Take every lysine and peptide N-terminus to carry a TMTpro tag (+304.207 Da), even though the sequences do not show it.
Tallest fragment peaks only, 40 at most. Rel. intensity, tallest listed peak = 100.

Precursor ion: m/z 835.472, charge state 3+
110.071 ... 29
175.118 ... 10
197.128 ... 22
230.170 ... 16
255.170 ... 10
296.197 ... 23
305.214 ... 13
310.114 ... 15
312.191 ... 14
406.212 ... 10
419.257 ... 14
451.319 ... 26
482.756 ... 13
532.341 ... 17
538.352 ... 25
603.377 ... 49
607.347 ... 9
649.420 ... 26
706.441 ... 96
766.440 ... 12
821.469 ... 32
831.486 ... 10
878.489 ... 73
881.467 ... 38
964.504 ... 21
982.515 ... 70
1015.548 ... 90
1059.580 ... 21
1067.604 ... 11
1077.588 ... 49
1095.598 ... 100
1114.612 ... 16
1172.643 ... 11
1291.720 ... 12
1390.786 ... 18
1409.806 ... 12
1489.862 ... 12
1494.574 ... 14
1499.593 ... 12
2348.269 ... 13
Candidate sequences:
1) NLAYDTLPVVVHGN(deam)GPTK: high, 99%
Mods: deamidation on N14 | Molecular formula: C101[13C]14H184N24[15N]4O33 | Monoisotopic mass: 2503.3932 Da | Matched intensity: 85% | Cleavages seen: 15 of 17 | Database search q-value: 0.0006
Annotation: 110.071 (immonium H), 197.128 (int. PV), 296.197 (int. PVV), 305.214 (cleaved tag), 310.114 (int. HGN(deam)), 312.191 (int. TLP), 419.257 (b1), 451.319 (y1), 532.341 (b2), 603.377 (b3), 607.347 (y9++), 649.420 (y3), 706.441 (y4), 766.440 (b4), 821.469 (y5), 878.489 (y6), 881.467 (b5), 964.504 (b6-H2O), 982.515 (b6), 1015.548 (y7), 1067.604 (a7), 1077.588 (b7-H2O), 1095.598 (b7), 1114.612 (y8), 1291.720 (b9), 1390.786 (b10), 1409.806 (y11), 1489.862 (b11)

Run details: Taxonomy: Mus musculus. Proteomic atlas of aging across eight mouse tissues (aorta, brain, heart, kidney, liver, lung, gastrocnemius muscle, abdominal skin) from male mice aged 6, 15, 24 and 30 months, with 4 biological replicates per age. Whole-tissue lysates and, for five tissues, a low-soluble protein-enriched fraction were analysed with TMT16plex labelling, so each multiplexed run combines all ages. Proteins were subjected to digestion with trypsin. The data come from Orbitrap Fusion Lumos.